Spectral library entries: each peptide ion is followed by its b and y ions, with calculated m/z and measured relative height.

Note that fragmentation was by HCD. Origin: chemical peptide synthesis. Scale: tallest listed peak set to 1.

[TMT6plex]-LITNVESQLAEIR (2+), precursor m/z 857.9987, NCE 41
175.119 [0.54] y_1
288.203 [0.69] y_2
343.254 [1.00] b_1
417.246 [0.05] y_3
456.338 [0.42] b_2
488.283 [0.08] y_4
557.386 [0.19] b_3
601.367 [0.07] y_5
671.429 [0.49] b_4
729.425 [0.05] y_6
770.497 [0.28] b_5
816.457 [0.31] y_7
899.540 [0.22] b_6
945.500 [0.11] y_8
986.572 [0.11] b_7
1044.568 [0.08] y_9
1114.631 [0.11] b_8
1158.611 [0.12] y_10
1227.715 [0.04] b_9
1259.659 [0.25] y_11
1298.752 [0.02] b_10
1372.743 [0.20] y_12
1427.794 [0.02] b_11

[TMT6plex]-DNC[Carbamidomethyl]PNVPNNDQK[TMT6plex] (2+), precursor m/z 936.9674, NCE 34
345.197 [0.22] b_1
376.276 [0.16] y_1
459.240 [0.14] b_2
504.334 [0.53] y_2
619.271 [0.34] b_3
619.361 [0.06] y_3
716.323 [0.04] b_4
830.366 [0.45] b_5
847.447 [0.04] y_5
929.435 [0.55] b_6
944.500 [1.00] y_6
1026.488 [0.04] b_7
1043.568 [0.08] y_7
1254.664 [0.16] y_9
1369.600 [0.14] b_10

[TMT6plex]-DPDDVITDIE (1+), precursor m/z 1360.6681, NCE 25
345.197 [0.52] b_1
557.277 [0.43] b_3
672.304 [0.80] b_4
771.372 [0.48] b_5
884.456 [0.72] b_6
985.504 [0.23] b_7
1016.478 [0.21] y_9
1100.531 [1.00] b_8
1213.615 [0.53] b_9

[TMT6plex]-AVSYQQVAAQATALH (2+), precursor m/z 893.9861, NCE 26
156.077 [1.00] y_1
269.161 [0.41] y_2
301.207 [0.09] b_1
340.198 [0.18] y_3
400.276 [0.14] b_2
441.246 [0.18] y_4
487.308 [0.05] b_3
512.283 [0.14] y_5
640.341 [0.05] y_6
650.371 [0.05] b_4
711.378 [0.09] y_7
778.430 [0.09] b_5
782.416 [0.09] y_8
906.488 [0.14] b_6
1005.557 [0.18] b_7
1076.594 [0.14] b_8
1147.631 [0.18] b_9
1275.689 [0.09] b_10
1346.727 [0.09] b_11
1447.774 [0.05] b_12
1518.811 [0.05] b_13
1631.895 [0.14] b_14

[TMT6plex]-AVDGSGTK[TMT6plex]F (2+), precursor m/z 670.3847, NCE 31
301.207 [0.26] b_1
400.276 [0.28] b_2
515.303 [1.00] b_3
520.285 [0.01] y_8²⁺
523.344 [0.06] y_2
572.324 [0.03] b_4
587.845 [0.14] b_8²⁺
624.392 [0.02] y_3
659.356 [0.03] b_5
681.413 [0.05] y_4
716.378 [0.02] b_6
768.445 [0.04] y_5
817.425 [0.02] b_7
825.467 [0.92] y_6
940.494 [0.33] y_7
1039.562 [0.13] y_8

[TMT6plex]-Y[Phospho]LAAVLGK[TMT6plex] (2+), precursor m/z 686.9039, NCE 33
376.276 [0.38] y_1
433.297 [1.00] y_2
473.200 [0.60] b_1
546.381 [0.93] y_3
586.284 [0.34] b_2
645.450 [0.43] y_4
657.321 [0.46] b_3
716.487 [0.39] y_5
728.358 [0.49] b_4
787.524 [0.28] y_6
827.427 [0.49] b_5
900.608 [0.20] y_7
940.511 [0.24] b_6
997.532 [0.08] b_7

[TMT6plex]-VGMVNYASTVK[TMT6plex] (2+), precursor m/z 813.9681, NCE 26
329.239 [0.81] b_1
376.276 [1.00] y_1
386.260 [0.29] b_2
475.344 [0.17] y_2
517.301 [0.33] b_3
576.392 [0.15] y_3
616.369 [0.42] b_4
663.424 [0.32] y_4
730.412 [0.32] b_5
734.461 [0.32] y_5
893.475 [0.28] b_6
897.524 [0.21] y_6
964.512 [0.30] b_7
1011.567 [0.47] y_7
1051.544 [0.17] b_8
1110.636 [0.26] y_8
1152.592 [0.17] b_9
1241.676 [0.09] y_9
1251.661 [0.34] b_10
1298.698 [0.46] y_10